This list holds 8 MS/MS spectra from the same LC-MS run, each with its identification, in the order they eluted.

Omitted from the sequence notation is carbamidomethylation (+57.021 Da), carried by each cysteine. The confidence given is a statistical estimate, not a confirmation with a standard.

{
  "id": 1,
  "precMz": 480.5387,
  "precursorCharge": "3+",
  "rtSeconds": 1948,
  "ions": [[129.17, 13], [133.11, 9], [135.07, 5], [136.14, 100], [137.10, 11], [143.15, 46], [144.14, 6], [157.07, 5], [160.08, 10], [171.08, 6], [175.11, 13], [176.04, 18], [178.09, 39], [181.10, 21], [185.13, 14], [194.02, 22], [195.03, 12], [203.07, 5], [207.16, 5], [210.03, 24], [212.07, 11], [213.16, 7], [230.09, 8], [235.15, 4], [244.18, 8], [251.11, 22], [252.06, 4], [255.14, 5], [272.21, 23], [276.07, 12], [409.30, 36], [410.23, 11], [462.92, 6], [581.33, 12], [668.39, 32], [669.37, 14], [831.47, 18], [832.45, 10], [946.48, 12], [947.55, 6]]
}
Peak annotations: 175.11 is y1 +R, 272.21 is y2 +P, 409.30 is y3 +H, 581.33 is y5 +GD, 668.39 is y6 +S, 831.47 is y7 +Y, 946.48 is y8 +D, 171.08 is b2 +GL, 157.07 is y1-H2O, 255.14 is y2-NH3, 143.15 is a2, 136.14 is Y immonium, 410.23 is y3+i, 669.37 is y6+i, 832.45 is y7+i, 947.55 is y8+i
ID: GLYCDYSGDHPR (prob. 0.99)
Modifications: only the fixed ones | Elemental formula: C61H86N18O21S | Calculated monoisotopic mass: 1438.5936 Da | Matched intensity: 54% | Observed mass: 1438.594 Da

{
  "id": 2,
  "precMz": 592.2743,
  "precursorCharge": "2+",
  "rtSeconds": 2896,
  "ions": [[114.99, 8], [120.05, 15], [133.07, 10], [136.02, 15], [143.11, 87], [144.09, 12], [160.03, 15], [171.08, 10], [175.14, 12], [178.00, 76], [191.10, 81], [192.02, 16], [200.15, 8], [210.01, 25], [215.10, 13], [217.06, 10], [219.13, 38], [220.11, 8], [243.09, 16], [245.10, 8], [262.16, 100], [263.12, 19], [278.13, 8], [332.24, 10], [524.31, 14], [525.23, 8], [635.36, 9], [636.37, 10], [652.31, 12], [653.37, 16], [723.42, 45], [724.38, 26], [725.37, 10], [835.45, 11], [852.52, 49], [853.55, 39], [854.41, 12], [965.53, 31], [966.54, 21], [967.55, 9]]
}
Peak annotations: 175.14 is y1 +R, 262.16 is y2 +S, 524.31 is y4 +FD, 652.31 is y5 +Q, 723.42 is y6 +A, 852.52 is y7 +E, 965.53 is y8 +L, 219.13 is b2 +SM, 332.24 is b3 +L, 245.10 is y2-NH3, 635.36 is y5-NH3, 835.45 is y7-NH3, 191.10 is a2, 120.05 is F immonium, 724.38 is y6+i, 966.54 is y8+i
ID: SMLEAQFDSR (prob. 0.99)
Modifications: none | Elemental formula: C49H78N14O18S | Calculated monoisotopic mass: 1182.5339 Da | Matched intensity: 51% | Observed mass: 1182.534 Da

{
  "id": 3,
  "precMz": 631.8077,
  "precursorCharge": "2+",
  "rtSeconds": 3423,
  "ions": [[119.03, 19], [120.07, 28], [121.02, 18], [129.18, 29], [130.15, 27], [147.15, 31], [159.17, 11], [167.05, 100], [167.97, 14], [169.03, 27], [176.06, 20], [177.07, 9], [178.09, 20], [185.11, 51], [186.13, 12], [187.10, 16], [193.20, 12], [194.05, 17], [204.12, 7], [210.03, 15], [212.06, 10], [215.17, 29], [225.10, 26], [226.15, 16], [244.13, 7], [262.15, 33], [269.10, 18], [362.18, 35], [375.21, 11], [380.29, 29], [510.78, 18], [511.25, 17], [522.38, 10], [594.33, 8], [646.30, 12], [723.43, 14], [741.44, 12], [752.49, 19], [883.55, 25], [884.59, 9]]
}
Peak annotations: 147.15 is y1 +K, 262.15 is y2 +D, 375.21 is y3 +L, 522.38 is y4 +F, 752.49 is y6 +TE, 883.55 is y7 +M, 510.78 is y8^2 +H, 380.29 is b3 +EIH, 511.25 is b4 +M, 741.44 is b6 +TE, 129.18 is y1-H2O, 244.13 is y2-H2O, 225.10 is b2-H2O, 362.18 is b3-H2O, 594.33 is b5-H2O, 723.43 is b6-H2O, 215.17 is a2, 120.07 is F immonium, 884.59 is y7+i
ID: EIHMTEFLDK (prob. 0.99)
Modifications: none | Elemental formula: C56H87N13O18S | Calculated monoisotopic mass: 1261.6013 Da | Matched intensity: 46% | Observed mass: 1261.601 Da

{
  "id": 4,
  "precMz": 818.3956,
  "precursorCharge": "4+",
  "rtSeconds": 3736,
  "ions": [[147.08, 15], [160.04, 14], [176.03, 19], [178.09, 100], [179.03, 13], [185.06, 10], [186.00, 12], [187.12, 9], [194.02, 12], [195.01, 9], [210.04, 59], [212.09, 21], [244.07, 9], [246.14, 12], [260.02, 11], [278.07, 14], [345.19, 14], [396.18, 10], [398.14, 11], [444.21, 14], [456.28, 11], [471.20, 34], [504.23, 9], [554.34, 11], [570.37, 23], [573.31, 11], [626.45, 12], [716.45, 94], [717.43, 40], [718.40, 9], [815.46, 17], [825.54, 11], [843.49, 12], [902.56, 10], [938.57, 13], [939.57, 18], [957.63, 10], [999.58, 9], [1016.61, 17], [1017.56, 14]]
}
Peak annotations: 147.08 is y1 +K, 246.14 is y2 +V, 504.23 is y4 +EE, 716.45 is y6 +PD, 815.46 is y7 +V, 902.56 is y8 +S, 1016.61 is y9 +N, 843.49 is b7, 999.58 is y9-NH3, 938.57 is b8-H2O, 939.57 is b8-NH3, 717.43 is y6+i, 1017.56 is y9+i
ID: QKQEEEALGQVTDQVEVNTQNSVPDEEVK (prob. 0.90)
Modifications: none | Elemental formula: C135H220N38O56 | Calculated monoisotopic mass: 3269.5535 Da | Matched intensity: 36% | Observed mass: 3269.553 Da

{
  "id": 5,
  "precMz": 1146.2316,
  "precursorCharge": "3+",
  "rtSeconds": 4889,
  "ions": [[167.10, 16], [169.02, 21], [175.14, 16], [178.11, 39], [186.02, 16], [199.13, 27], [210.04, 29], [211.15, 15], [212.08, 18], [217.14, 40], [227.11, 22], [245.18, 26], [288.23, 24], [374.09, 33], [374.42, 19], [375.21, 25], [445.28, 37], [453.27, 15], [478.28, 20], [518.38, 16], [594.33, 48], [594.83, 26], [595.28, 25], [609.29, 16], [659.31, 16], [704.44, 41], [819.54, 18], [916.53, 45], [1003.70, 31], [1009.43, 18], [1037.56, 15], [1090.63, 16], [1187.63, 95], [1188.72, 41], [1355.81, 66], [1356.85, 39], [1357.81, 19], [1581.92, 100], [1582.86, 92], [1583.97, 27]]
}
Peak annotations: 175.14 is y1 +R, 288.23 is y2 +L, 518.38 is y4 +TE, 704.44 is y6 +SV, 819.54 is y7 +D, 916.53 is y8 +P, 1003.70 is y9 +S, 1090.63 is y10 +S, 1187.63 is y11 +P, 1355.81 is y13 +PA, 1581.92 is y15 +PE, 594.33 is y11^2 or b6-H2O, 1188.72 is y11+i, 1356.85 is y13+i, 1582.86 is y15+i
ID: QVVSVVQDEDAGLPFEAAPEPAPSSPDSVTELR (prob. 0.90)
Modifications: none | Elemental formula: C149H234N38O55 | Calculated monoisotopic mass: 3435.6682 Da | Matched intensity: 54% | Observed mass: 3435.673 Da

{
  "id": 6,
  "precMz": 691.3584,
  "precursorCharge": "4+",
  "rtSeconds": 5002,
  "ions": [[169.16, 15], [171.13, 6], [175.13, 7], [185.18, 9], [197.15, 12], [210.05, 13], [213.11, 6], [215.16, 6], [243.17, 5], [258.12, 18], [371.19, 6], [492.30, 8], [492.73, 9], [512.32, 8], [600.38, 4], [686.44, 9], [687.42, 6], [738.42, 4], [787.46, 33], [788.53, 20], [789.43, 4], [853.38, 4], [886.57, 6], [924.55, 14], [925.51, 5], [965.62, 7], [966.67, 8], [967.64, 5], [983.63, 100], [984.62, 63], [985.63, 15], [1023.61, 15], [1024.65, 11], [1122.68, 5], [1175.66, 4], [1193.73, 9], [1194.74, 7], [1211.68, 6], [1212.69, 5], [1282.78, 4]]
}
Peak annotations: 175.13 is y1 +R, 213.11 is y3^2 +HL, 512.32 is y4 +S, 686.44 is y6 +SS, 787.46 is y7 +T, 886.57 is y8 +V, 983.63 is y9 +P, 492.73 is y9^2, 258.12 is b3 +GAE, 371.19 is b4 +I, 1175.66 is b11, 965.62 is y9-H2O, 788.53 is y7+i, 984.62 is y9+i
ID: GAEIVADTFRDFAVSTVPVTSSSHLR (prob. 0.90)
Modifications: none | Elemental formula: C121H192N34O40 | Calculated monoisotopic mass: 2761.4035 Da | Matched intensity: 59% | Observed mass: 2761.404 Da

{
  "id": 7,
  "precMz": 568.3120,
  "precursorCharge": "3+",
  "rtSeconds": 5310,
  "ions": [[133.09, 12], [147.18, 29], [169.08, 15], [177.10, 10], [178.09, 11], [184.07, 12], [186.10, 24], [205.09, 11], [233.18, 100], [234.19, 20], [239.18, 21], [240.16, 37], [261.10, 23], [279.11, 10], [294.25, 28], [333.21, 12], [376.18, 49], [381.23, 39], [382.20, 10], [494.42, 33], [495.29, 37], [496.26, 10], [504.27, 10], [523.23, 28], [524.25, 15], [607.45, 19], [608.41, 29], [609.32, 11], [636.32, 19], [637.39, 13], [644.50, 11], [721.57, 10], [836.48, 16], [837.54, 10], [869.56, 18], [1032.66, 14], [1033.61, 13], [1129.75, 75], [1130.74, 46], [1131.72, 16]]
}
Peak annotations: 147.18 is y1 +K, 294.25 is y2 +F, 381.23 is y3 +S, 494.42 is y4 +L, 607.45 is y5 +L, 869.56 is y7 +DF, 1032.66 is y8 +Y, 1129.75 is y9 +P, 261.10 is b2 +LF, 233.18 is a2, 382.20 is y3+i, 1130.74 is y9+i
ID: LFGQKPYDFLLSFK (prob. 0.99)
Modifications: none | Elemental formula: C85H123N17O20 | Calculated monoisotopic mass: 1701.9130 Da | Matched intensity: 47% | Observed mass: 1701.914 Da

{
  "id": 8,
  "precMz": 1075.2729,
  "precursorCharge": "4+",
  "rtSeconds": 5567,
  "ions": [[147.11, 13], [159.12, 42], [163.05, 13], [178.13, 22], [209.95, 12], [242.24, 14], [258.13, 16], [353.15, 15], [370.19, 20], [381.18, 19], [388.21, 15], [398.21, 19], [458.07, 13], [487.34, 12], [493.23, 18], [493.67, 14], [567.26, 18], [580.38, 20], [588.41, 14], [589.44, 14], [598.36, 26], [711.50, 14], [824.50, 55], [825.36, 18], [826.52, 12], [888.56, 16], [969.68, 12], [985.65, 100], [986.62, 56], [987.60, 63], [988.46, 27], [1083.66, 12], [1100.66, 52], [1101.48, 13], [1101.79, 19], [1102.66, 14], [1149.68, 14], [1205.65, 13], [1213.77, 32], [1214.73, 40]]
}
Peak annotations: 147.11 is y1 +K, 388.21 is y3 +IQ, 487.34 is y4 +V, 588.41 is y5 +T, 888.56 is y8 +GGW, 985.65 is y9 +P, 493.67 is y9^2, 1213.77 is y11 +LD, 381.18 is b4, 567.26 is b6 +SV, 711.50 is b8 +SG, 824.50 is b9 +I, 987.60 is b10 +Y, 1083.66 is y10-NH3, 969.68 is b10-H2O, 353.15 is a4, 1100.66 is y10 or b11, 159.12 is W immonium, 825.36 is b9+i, 986.62 is y9+i, 988.46 is b10+i
ID: DAGHSVSGIYLIKPENSNGPMQLWCENSLDPGGWTVIQK (prob. 0.90)
Modifications: only the fixed ones | Elemental formula: C189H289N51O60S2 | Calculated monoisotopic mass: 4297.0572 Da | Matched intensity: 65% | Observed mass: 4297.062 Da

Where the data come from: Enzymatic digestion was performed using trypsin. Ions fragmented via HCD. MS2 resolution: low (0.5 m/z tolerance).